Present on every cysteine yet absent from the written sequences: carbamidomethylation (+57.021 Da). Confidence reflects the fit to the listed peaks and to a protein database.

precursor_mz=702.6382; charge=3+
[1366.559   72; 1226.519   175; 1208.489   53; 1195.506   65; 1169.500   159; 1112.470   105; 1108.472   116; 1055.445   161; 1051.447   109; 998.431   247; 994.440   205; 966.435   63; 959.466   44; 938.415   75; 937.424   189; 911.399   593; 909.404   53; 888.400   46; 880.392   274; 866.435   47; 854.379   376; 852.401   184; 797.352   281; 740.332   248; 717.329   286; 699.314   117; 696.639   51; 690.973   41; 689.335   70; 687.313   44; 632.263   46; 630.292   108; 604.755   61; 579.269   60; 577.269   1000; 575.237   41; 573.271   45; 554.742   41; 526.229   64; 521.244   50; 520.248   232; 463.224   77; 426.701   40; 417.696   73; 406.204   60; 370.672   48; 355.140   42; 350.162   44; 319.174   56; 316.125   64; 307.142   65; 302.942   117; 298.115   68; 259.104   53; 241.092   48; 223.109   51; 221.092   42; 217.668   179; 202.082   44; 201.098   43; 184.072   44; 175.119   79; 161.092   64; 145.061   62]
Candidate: GSR(+14.02)GGSGGSYGGGGSGGGYGGGSGSR
Assignment confidence: confident
Mass error: +1.0 ppm | Intensity explained: 83% | Cleavages seen: 19 of 25 | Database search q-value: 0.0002 | Protein match: Keratin, type I cytoskeletal 9 (KRT9, P35527) | Taxon: Homo sapiens | Residues whose order the peaks leave open: G1-S2, R3-G7, G24-S25
Peak labels: 145.061 -> b2+, 175.119 -> y1+, 184.072 -> internal-GGS-H2O, 202.082 -> internal-GGS, 221.092 -> internal-YG, 223.109 -> y5-H2O++, 259.104 -> internal-GGSG, 307.142 -> b8-NH3++, 319.174 -> y3+, 350.162 -> b9-H2O++, 370.672 -> y8++, 406.204 -> y4+, 463.224 -> y5+, 520.248 -> y6+, 526.229 -> b13++, 554.742 -> b14++, 573.271 -> b7+, 577.269 -> y7+, 604.755 -> y16-H2O++, 630.292 -> b8+, 689.335 -> a9+, 696.639 -> precursor-H2O+++, 699.314 -> b9-H2O+, 717.329 -> b9+, 740.332 -> y8+, 797.352 -> y9+, 852.401 -> a10+, 854.379 -> y10+, 880.392 -> b10+, 911.399 -> y11+, 937.424 -> b11+, 966.435 -> a12+, 994.440 -> b12+, 998.431 -> y12+, 1051.447 -> b13+, 1055.445 -> y13+, 1108.472 -> b14+, 1112.470 -> y14+, 1169.500 -> y15+, 1195.506 -> b15+, 1208.489 -> y16-H2O+, 1226.519 -> y16+, 1366.559 -> b18+

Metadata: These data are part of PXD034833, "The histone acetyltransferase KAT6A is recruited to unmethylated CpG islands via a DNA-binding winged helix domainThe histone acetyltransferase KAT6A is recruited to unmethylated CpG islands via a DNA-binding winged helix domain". Organism(s): Homo sapiens. The sample: strain: HEK293; material: cells; extract: FLAG immunoprecipitation. The digestion used trypsin. Which instrument and fragmentation? Q Exactive HF and HCD.